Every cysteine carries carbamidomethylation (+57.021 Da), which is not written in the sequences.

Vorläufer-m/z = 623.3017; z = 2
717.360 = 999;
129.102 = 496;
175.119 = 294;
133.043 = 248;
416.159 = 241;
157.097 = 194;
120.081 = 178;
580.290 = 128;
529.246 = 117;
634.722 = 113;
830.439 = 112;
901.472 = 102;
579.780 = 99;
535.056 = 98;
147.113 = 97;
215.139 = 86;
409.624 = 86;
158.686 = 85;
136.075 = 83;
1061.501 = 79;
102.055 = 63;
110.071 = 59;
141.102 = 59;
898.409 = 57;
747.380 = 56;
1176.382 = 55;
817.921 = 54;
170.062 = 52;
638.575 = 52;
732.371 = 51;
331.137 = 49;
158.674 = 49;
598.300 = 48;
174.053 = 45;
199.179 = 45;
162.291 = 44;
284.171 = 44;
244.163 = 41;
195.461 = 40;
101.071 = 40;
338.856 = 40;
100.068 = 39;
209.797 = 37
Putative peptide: SPCALPLAECK, probability 99%
PTMs: only the fixed ones
Elemental formula: C52H88N14O17S2
Calculated mass: 1244.5893 Da
Precursor mass error: -0.4 ppm
Bonds covered: 6 of 10
Source protein: Phosphatidylinositol-3,5-bisphosphate 3-phosphatase MTMR3 (MTMR3, Q13615)
Residues: 913-923
Organism: Homo sapiens
Neutral mass: 1244.589 Da
Fragment annotation: 717.360 y6+, 129.102 y1-H2O+, 133.043 immonium C(cam), 416.159 b4+, 157.097 a2+, 529.246 b5+, 830.439 y7+, 901.472 y8+, 579.780 y10++, 147.113 y1+, 1061.501 y9+, 102.055 immonium E

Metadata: Source organism: Homo sapiens. Sample conditions: strain: HCT116; material: cells; treatment: DSP crosslinking; extract: immunoprecipitation, on-bead tryptic digest. Proteolytic enzyme: trypsin. MS used: Q Exactive Plus. Note that fragments of known charge are reported as if singly charged.